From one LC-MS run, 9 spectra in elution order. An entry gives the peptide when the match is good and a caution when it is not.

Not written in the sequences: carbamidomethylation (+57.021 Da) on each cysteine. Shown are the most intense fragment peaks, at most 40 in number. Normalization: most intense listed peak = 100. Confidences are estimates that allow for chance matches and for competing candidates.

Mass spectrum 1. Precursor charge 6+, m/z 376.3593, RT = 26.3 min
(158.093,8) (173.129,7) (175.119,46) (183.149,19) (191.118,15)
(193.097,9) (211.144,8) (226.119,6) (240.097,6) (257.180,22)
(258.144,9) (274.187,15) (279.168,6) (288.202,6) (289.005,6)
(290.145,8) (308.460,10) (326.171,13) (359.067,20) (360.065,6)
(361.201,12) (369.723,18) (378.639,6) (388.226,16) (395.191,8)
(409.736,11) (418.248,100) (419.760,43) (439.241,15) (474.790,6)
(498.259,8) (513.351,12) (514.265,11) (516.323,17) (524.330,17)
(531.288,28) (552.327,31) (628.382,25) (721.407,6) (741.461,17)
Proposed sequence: LNFSHGTHEYHAETIKNVR [0.60]
Observed mass: 2252.112 Da
Labelled peaks:
(158.093,8)[y1-NH3] (173.129,7)[?] (175.119,46)[y1] (183.149,19)[?] (191.118,15)[?]
(193.097,9)[?] (211.144,8)[?] (226.119,6)[?] (240.097,6)[?] (257.180,22)[?]
(258.144,9)[?] (274.187,15)[y2] (279.168,6)[?] (288.202,6)[?] (289.005,6)[?]
(290.145,8)[?] (308.460,10)[?] (326.171,13)[?] (359.067,20)[?] (360.065,6)[?]
(361.201,12)[?] (369.723,18)[?] (378.639,6)[?] (388.226,16)[y3] (395.191,8)[?]
(409.736,11)[?] (418.248,100)[?] (419.760,43)[?] (439.241,15)[?] (474.790,6)[?]
(498.259,8)[?] (513.351,12)[?] (514.265,11)[?] (516.323,17)[y4] (524.330,17)[?]
(531.288,28)[?] (552.327,31)[?] (628.382,25)[?] (721.407,6)[?] (741.461,17)[?]

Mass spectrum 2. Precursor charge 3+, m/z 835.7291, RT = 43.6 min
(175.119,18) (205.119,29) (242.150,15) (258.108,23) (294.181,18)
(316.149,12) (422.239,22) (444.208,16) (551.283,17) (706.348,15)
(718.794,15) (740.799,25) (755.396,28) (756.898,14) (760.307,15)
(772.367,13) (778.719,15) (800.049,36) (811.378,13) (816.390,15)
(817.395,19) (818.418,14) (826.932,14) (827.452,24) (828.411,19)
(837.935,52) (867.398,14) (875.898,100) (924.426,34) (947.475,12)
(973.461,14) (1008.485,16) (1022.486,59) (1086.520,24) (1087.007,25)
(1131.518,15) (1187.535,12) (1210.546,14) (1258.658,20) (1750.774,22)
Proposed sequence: ATGDETGAKVERADGYEPPVQESV [0.90]
Precursor mass error: -0.5 ppm
Matched intensity: 41%
Backbone bonds with an ion: 6 of 23
Observed mass: 2504.165 Da
Labelled peaks:
(175.119,18)[?] (205.119,29)[y2] (242.150,15)[?] (258.108,23)[?] (294.181,18)[internal PPV]
(316.149,12)[y3-H2O] (422.239,22)[internal PPVQ] (444.208,16)[y4-H2O] (551.283,17)[internal PPVQE] (706.348,15)[?]
(718.794,15)[?] (740.799,25)[?] (755.396,28)[y7] (756.898,14)[?] (760.307,15)[?]
(772.367,13)[?] (778.719,15)[?] (800.049,36)[?] (811.378,13)[b16^2+] (816.390,15)[?]
(817.395,19)[?] (818.418,14)[?] (826.932,14)[?] (827.452,24)[?] (828.411,19)[?]
(837.935,52)[?] (867.398,14)[?] (875.898,100)[b17^2+] (924.426,34)[b18^2+] (947.475,12)[?]
(973.461,14)[?] (1008.485,16)[?] (1022.486,59)[b20^2+] (1086.520,24)[b21^2+] (1087.007,25)[?]
(1131.518,15)[?] (1187.535,12)[?] (1210.546,14)[?] (1258.658,20)[?] (1750.774,22)[?]

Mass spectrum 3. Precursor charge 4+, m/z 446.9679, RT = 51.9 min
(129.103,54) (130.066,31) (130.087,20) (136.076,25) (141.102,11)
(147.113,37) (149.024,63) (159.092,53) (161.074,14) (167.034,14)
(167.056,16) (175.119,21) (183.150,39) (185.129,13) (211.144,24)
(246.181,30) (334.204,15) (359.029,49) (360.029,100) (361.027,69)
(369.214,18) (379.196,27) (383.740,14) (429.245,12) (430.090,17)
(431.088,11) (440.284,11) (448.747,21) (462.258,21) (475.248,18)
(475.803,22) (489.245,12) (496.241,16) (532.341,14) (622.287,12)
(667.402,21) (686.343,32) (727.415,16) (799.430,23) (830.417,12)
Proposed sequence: GMKDRLEFWCTDVK [0.90]
Precursor mass error: +2.2 ppm
Matched intensity: 25%
Backbone bonds with an ion: 6 of 13
Observed mass: 1783.842 Da
Labelled peaks:
(129.103,54)[y1-H2O] (130.066,31)[?] (130.087,20)[y1-NH3] (136.076,25)[?] (141.102,11)[?]
(147.113,37)[y1] (149.024,63)[?] (159.092,53)[immonium W] (161.074,14)[a2] (167.034,14)[?]
(167.056,16)[?] (175.119,21)[?] (183.150,39)[?] (185.129,13)[?] (211.144,24)[?]
(246.181,30)[y2] (334.204,15)[?] (359.029,49)[?] (360.029,100)[?] (361.027,69)[?]
(369.214,18)[?] (379.196,27)[?] (383.740,14)[?] (429.245,12)[?] (430.090,17)[?]
(431.088,11)[?] (440.284,11)[?] (448.747,21)[?] (462.258,21)[y4] (475.248,18)[?]
(475.803,22)[?] (489.245,12)[b8^2+] (496.241,16)[?] (532.341,14)[?] (622.287,12)[y5]
(667.402,21)[?] (686.343,32)[?] (727.415,16)[?] (799.430,23)[?] (830.417,12)[b7]

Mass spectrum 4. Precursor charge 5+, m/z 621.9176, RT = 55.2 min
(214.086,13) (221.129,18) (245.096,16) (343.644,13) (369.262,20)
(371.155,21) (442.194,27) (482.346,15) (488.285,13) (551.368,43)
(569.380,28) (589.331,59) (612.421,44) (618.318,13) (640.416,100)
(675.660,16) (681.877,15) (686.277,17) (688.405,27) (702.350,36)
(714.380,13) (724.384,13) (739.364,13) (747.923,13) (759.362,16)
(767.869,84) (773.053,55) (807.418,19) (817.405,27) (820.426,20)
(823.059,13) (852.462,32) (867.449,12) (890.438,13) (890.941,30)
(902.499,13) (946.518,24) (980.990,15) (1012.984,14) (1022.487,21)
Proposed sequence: RVIISAPSADAPM[Oxidation]FVMGVNHEKYDNSLK [0.90]
Precursor mass error: +3.0 ppm
Matched intensity: 57%
Backbone bonds with an ion: 10 of 27
Observed mass: 3104.552 Da
Labelled peaks:
(214.086,13)[?] (221.129,18)[?] (245.096,16)[internal PM[Oxidation]] (343.644,13)[?] (369.262,20)[b3]
(371.155,21)[internal PSAD] (442.194,27)[internal PSADA] (482.346,15)[b4] (488.285,13)[?] (551.368,43)[b5-H2O]
(569.380,28)[b5] (589.331,59)[?] (612.421,44)[a6] (618.318,13)[precursor-H2O^5+] (640.416,100)[b6]
(675.660,16)[y17^3+] (681.877,15)[?] (686.277,17)[?] (688.405,27)[?] (702.350,36)[y12^2+]
(714.380,13)[?] (724.384,13)[?] (739.364,13)[y6] (747.923,13)[?] (759.362,16)[y13-NH3^2+]
(767.869,84)[y13^2+] (773.053,55)[?] (807.418,19)[?] (817.405,27)[y14^2+] (820.426,20)[?]
(823.059,13)[?] (852.462,32)[?] (867.449,12)[?] (890.438,13)[?] (890.941,30)[y15^2+]
(902.499,13)[?] (946.518,24)[?] (980.990,15)[y17-CH4SO^2+] (1012.984,14)[y17^2+] (1022.487,21)[?]

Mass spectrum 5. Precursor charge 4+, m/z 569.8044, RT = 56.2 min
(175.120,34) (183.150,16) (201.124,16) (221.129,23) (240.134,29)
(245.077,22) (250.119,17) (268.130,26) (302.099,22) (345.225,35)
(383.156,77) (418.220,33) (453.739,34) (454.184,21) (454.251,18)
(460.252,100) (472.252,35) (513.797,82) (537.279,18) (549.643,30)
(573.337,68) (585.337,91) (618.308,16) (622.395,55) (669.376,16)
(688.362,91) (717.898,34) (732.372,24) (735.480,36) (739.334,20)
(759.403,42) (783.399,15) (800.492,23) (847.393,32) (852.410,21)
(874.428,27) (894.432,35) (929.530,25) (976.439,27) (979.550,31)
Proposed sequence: KIKVDEFVTHNLSFDEINK [0.60]
Observed mass: 2275.188 Da
Labelled peaks:
(175.120,34)[?] (183.150,16)[?] (201.124,16)[?] (221.129,23)[?] (240.134,29)[?]
(245.077,22)[?] (250.119,17)[?] (268.130,26)[?] (302.099,22)[?] (345.225,35)[?]
(383.156,77)[?] (418.220,33)[?] (453.739,34)[?] (454.184,21)[?] (454.251,18)[?]
(460.252,100)[?] (472.252,35)[?] (513.797,82)[?] (537.279,18)[?] (549.643,30)[?]
(573.337,68)[?] (585.337,91)[?] (618.308,16)[y5] (622.395,55)[?] (669.376,16)[?]
(688.362,91)[?] (717.898,34)[?] (732.372,24)[?] (735.480,36)[?] (739.334,20)[?]
(759.403,42)[precursor^3+] (783.399,15)[?] (800.492,23)[?] (847.393,32)[?] (852.410,21)[y7]
(874.428,27)[?] (894.432,35)[?] (929.530,25)[?] (976.439,27)[?] (979.550,31)[?]

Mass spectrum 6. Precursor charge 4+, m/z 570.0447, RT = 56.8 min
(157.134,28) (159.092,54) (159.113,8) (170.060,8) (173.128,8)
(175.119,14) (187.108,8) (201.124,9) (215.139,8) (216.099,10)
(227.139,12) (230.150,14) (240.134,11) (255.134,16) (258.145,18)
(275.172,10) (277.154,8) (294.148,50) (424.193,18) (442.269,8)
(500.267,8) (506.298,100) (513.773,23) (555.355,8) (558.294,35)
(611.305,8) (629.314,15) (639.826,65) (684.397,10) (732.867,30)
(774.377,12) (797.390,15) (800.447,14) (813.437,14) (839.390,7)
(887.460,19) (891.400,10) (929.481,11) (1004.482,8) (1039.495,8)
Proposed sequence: AIKELEEWYARQDEQLQK [0.90]
Precursor mass error: +2.6 ppm
Matched intensity: 44%
Backbone bonds with an ion: 7 of 17
Observed mass: 2276.150 Da
Labelled peaks:
(157.134,28)[a2] (159.092,54)[immonium W] (159.113,8)[?] (170.060,8)[?] (173.128,8)[?]
(175.119,14)[?] (187.108,8)[?] (201.124,9)[?] (215.139,8)[?] (216.099,10)[?]
(227.139,12)[?] (230.150,14)[?] (240.134,11)[?] (255.134,16)[?] (258.145,18)[y2-NH3]
(275.172,10)[y2] (277.154,8)[?] (294.148,50)[?] (424.193,18)[?] (442.269,8)[b4]
(500.267,8)[b8^2+] (506.298,100)[?] (513.773,23)[y8-H2O^2+] (555.355,8)[b5] (558.294,35)[y9^2+]
(611.305,8)[?] (629.314,15)[?] (639.826,65)[y10^2+] (684.397,10)[b6] (732.867,30)[y11^2+]
(774.377,12)[?] (797.390,15)[y12^2+] (800.447,14)[?] (813.437,14)[b7] (839.390,7)[?]
(887.460,19)[?] (891.400,10)[?] (929.481,11)[?] (1004.482,8)[?] (1039.495,8)[?]

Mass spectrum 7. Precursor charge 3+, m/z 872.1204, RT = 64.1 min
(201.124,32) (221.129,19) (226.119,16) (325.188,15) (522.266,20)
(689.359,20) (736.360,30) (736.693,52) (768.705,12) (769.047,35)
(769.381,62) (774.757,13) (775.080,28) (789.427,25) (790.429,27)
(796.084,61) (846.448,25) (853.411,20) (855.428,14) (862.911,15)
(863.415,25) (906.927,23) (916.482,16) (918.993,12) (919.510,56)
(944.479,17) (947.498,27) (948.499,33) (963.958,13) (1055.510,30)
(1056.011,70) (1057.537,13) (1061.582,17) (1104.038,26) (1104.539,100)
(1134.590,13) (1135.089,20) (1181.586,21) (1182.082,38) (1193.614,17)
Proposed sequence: DLPGALDEKELIEKM[Oxidation]NLSAIQDR [0.60]
Observed mass: 2613.339 Da
Labelled peaks:
(201.124,32)[a2] (221.129,19)[?] (226.119,16)[?] (325.188,15)[?] (522.266,20)[?]
(689.359,20)[y6] (736.360,30)[?] (736.693,52)[?] (768.705,12)[?] (769.047,35)[?]
(769.381,62)[?] (774.757,13)[?] (775.080,28)[?] (789.427,25)[?] (790.429,27)[?]
(796.084,61)[y21^3+] (846.448,25)[?] (853.411,20)[?] (855.428,14)[?] (862.911,15)[?]
(863.415,25)[?] (906.927,23)[?] (916.482,16)[y8] (918.993,12)[?] (919.510,56)[?]
(944.479,17)[?] (947.498,27)[?] (948.499,33)[?] (963.958,13)[?] (1055.510,30)[?]
(1056.011,70)[?] (1057.537,13)[?] (1061.582,17)[?] (1104.038,26)[?] (1104.539,100)[?]
(1134.590,13)[?] (1135.089,20)[?] (1181.586,21)[b11] (1182.082,38)[?] (1193.614,17)[y21^2+]

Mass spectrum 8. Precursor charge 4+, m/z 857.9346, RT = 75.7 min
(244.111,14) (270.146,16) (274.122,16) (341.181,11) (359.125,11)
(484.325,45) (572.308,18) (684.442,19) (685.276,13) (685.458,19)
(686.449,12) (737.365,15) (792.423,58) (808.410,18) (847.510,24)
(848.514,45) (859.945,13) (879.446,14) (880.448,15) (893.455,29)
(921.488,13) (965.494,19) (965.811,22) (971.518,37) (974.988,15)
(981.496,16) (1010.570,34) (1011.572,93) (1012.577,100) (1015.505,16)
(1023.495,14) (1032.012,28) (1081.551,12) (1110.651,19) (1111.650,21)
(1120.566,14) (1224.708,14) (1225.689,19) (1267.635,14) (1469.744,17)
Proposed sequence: DKITGQSLGYGFVNYSDPNDADKAINTLNGLK [0.60]
Observed mass: 3427.709 Da
Labelled peaks:
(244.111,14)[?] (270.146,16)[?] (274.122,16)[?] (341.181,11)[?] (359.125,11)[?]
(484.325,45)[?] (572.308,18)[?] (684.442,19)[?] (685.276,13)[?] (685.458,19)[?]
(686.449,12)[?] (737.365,15)[?] (792.423,58)[y15^2+] (808.410,18)[?] (847.510,24)[?]
(848.514,45)[?] (859.945,13)[?] (879.446,14)[?] (880.448,15)[?] (893.455,29)[y17^2+]
(921.488,13)[?] (965.494,19)[?] (965.811,22)[?] (971.518,37)[?] (974.988,15)[y18^2+]
(981.496,16)[?] (1010.570,34)[?] (1011.572,93)[?] (1012.577,100)[?] (1015.505,16)[?]
(1023.495,14)[y19-NH3^2+] (1032.012,28)[y19^2+] (1081.551,12)[y20^2+] (1110.651,19)[?] (1111.650,21)[?]
(1120.566,14)[b11] (1224.708,14)[?] (1225.689,19)[?] (1267.635,14)[b12] (1469.744,17)[?]

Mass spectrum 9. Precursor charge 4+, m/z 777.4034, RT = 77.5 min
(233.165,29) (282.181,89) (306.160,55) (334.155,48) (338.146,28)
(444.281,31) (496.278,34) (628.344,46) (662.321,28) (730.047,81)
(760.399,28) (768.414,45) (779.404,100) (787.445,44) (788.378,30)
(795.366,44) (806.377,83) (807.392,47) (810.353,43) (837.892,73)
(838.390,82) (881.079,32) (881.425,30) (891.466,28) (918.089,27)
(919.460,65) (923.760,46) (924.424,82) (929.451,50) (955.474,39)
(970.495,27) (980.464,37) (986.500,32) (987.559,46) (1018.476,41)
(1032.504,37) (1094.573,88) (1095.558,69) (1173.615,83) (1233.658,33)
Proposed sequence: [Acetyl]-AHSPVQSGLPGMQNLKADPEELFTKLEK [0.60]
Observed mass: 3105.584 Da
Labelled peaks:
(233.165,29)[?] (282.181,89)[?] (306.160,55)[?] (334.155,48)[?] (338.146,28)[b3]
(444.281,31)[?] (496.278,34)[?] (628.344,46)[?] (662.321,28)[b6] (730.047,81)[y19^3+]
(760.399,28)[?] (768.414,45)[?] (779.404,100)[?] (787.445,44)[?] (788.378,30)[b8-H2O]
(795.366,44)[?] (806.377,83)[b8] (807.392,47)[?] (810.353,43)[?] (837.892,73)[?]
(838.390,82)[?] (881.079,32)[?] (881.425,30)[?] (891.466,28)[y24^3+] (918.089,27)[?]
(919.460,65)[b9] (923.760,46)[?] (924.424,82)[?] (929.451,50)[?] (955.474,39)[?]
(970.495,27)[?] (980.464,37)[?] (986.500,32)[?] (987.559,46)[?] (1018.476,41)[?]
(1032.504,37)[?] (1094.573,88)[y19^2+] (1095.558,69)[?] (1173.615,83)[?] (1233.658,33)[y10]

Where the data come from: Organisms in this study: Homo sapiens and Mus musculus. The study maps the composition of the excitatory synapse by proteomics of postsynaptic density (PSD) preparations from human iPSC-derived induced neurons and third-trimester fetal human cortex. It also maps the interactors of the neurodevelopmental disorder proteins CUL3 and DDX3X by immunoprecipitation from adult mouse cortex, with IgG as control. PSD fractionation (sucrose/Triton/deoxycholate) or antibody immunoprecipitation from cortex lysate; SDS-PAGE, gel slices trypsin-digested, peptides extracted, stage-tip desalting; nanoLC (EASY-nLC1200) on Q Exactive Plus Orbitrap. Sample details: strain: hiPSC-derived induced neurons; material: induced neurons; time: 3 weeks; extract: postsynaptic density fraction. The enzyme used for digestion was trypsin. The peptide ions were fragmented by HCD.